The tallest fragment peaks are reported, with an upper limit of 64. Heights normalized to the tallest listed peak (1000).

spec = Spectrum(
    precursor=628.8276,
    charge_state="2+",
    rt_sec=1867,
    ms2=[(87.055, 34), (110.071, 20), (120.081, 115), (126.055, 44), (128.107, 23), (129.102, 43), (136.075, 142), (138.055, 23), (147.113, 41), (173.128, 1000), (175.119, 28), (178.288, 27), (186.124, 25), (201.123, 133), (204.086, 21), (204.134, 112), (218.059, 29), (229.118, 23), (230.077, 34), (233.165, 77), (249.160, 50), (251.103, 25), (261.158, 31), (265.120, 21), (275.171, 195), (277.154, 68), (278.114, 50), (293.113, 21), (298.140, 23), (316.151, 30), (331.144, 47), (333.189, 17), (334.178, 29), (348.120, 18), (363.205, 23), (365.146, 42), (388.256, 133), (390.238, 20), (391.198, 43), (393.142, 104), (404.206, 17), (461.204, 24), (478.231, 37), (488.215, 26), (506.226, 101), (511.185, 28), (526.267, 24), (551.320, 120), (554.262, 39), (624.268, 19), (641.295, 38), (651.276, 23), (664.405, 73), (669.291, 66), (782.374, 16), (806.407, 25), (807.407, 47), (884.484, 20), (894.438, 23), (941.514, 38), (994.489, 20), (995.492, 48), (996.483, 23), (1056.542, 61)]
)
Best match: SLDGGYLYIAGK
Est. probability: 99%
Lower-ranked matches: none found
Modified residues: none
Mass error: -3.3 ppm
Matched intensity: 66%
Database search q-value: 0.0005
Taxon: Bos taurus
Observed mass: 1255.641 Da
Specificity: one end was not made by the enzyme
Residues whose order the peaks leave open: S1-L2, G5-Y6
Annotated peaks:
y1	147.11
y2	204.13
y3	275.17
y4	388.26
y5	551.32
y6	664.41
y8	884.48
y9	941.51
y10	1056.54
b2	201.12
b3	316.15
y1-H2O	129.10
y2-H2O	186.12
b3-H2O	298.14
a2	173.13
internal LD	229.12
internal DGG	230.08
internal YL-CO	249.16
internal YL	277.15
internal GGY	278.11
internal GYL	334.18
internal LYI	390.24
internal GGYL	391.20
internal DGGY	393.14
imm Y	136.08

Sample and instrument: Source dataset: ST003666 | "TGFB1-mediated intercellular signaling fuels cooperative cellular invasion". Sample species: Homo sapiens. The study asks how leader and follower cell subpopulations, isolated from a collectively invading cancer cell population by image-guided selection (SaGA), communicate during cooperative invasion. Conditioned media from the two subpopulations were compared by label-free proteomics to define differences in their secreted proteins. Conditioned media from leader and follower cultures; label-free LC-MS/MS proteomics on Orbitrap Fusion Lumos, searched against human UniProtKB/Swiss-Prot. Sample conditions: material: conditioned medium; strain: leader subpopulation. Peptides were generated by digestion with trypsin. Instrument used: Thermo Orbitrap Fusion Lumos Tribrid. Fragmentation used: HCD.